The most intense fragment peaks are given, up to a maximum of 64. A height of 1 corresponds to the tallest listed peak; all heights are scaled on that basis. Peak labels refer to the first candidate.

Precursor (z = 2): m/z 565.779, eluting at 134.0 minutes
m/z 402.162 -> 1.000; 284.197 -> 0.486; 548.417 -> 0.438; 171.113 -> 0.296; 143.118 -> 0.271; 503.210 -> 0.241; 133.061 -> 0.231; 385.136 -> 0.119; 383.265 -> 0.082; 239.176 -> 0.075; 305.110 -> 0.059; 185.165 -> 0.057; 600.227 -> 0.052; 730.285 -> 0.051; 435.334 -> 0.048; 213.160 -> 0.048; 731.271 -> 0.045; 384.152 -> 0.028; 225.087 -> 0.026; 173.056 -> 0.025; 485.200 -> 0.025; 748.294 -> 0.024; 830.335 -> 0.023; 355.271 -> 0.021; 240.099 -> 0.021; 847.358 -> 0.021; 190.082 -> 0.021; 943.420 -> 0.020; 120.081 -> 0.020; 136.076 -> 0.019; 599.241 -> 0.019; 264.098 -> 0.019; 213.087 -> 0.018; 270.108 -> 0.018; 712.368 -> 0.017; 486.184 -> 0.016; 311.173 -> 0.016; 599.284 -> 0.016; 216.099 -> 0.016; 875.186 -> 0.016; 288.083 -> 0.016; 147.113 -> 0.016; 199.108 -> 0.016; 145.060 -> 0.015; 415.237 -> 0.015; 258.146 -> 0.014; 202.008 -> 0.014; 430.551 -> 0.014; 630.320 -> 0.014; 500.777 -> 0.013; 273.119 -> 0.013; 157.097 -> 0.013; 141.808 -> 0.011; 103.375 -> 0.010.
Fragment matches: 133.06 is y1, 190.08 is y2, 305.11 is y3, 402.16 is y4, 503.21 is y5, 748.29 is y7, 847.36 is y8, 171.11 is b2, 284.20 is b3, 383.27 is b4, 173.06 is y2-NH3, 288.08 is y3-NH3, 384.15 is y4-H2O, 385.14 is y4-NH3, 485.20 is y5-H2O, 486.18 is y5-NH3, 599.24 is y6-H2O, 600.23 is y6-NH3, 730.29 is y7-H2O, 731.27 is y7-NH3, 830.34 is y8-NH3, 943.42 is y9-NH3, 712.37 is b7-NH3, 143.12 is a2, 355.27 is a4, 185.17 is LV-CO internal, 199.11 is TP internal, 213.09 is PN(deam) internal, 213.16 is LV internal, 216.10 is NT internal, 270.11 is PN(deam)G internal
Shortlist:
#1 GILVMNTPN(deam)GN | 99%
Modified residues: deamidation on N9; Formula: C47H79N13O17S; Protein match: D-3-phosphoglycerate dehydrogenase (PHGDH, O43175); Protein positions: 92-102; Organism: Homo sapiens

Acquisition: The sample is from Homo sapiens. The sample: material: cells; strain: 143B.TK- and its rho0 derivative (mixed); method: SILAC labelling, Q Exactive; silac mix: rho0 cells versus parental 143B.TK- cells; extract: TiO2 phosphopeptide enrichment. Fragmentation used: HCD.